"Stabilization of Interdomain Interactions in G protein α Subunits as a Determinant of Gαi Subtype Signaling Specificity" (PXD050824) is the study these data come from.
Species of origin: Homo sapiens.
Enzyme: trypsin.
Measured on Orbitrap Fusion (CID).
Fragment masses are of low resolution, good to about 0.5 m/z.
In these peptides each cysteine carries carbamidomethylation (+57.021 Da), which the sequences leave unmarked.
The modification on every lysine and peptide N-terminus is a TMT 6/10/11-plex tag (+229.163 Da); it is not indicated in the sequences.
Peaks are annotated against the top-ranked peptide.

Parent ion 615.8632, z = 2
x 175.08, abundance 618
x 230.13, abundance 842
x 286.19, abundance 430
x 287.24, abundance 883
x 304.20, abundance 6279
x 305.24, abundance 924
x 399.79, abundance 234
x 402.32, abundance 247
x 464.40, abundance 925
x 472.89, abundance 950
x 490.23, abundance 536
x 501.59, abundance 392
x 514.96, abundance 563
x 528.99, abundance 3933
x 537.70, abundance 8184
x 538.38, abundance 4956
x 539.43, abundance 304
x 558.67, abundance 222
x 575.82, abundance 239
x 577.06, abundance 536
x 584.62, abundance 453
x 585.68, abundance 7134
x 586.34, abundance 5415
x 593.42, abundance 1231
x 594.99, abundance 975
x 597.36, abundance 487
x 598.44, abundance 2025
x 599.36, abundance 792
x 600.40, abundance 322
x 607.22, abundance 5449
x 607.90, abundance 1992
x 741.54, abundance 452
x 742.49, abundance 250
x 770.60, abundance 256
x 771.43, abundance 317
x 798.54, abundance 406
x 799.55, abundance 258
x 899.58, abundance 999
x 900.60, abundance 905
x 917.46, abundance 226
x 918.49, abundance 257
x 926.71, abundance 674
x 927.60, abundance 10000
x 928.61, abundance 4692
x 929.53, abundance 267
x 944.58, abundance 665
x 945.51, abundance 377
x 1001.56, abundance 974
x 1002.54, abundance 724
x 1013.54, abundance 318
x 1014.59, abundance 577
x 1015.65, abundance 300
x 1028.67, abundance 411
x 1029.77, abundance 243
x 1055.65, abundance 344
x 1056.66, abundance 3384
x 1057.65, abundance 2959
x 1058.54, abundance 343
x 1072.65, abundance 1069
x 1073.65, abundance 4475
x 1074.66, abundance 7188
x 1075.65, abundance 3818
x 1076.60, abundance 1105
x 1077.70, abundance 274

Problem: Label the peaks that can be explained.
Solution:
- 175.08: y1+
- 304.20: y2+
- 490.23: y4+
- 944.58: y6+
- 472.89: y6++
- 287.24: b1+
- 741.54: b3+
- 798.54: b4+
- 927.60: b5+
- 1056.66: b6+
- 528.99: b6++
- 286.19: y2-H2O+
- 770.60: a4+
- 899.58: a5+
- 1028.67: a6+
- 607.22: precursor-H2O++
- 742.49: b3+ isotope
- 799.55: b4+ isotope
- 928.61: b5+ isotope
- 945.51: y6+ isotope

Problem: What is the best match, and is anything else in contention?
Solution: GPKGEER
Certainty: 0.90

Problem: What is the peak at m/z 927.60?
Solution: Peak at m/z 927.60, assigned b5+: the first 5 residues (GPKGE), charge 1+.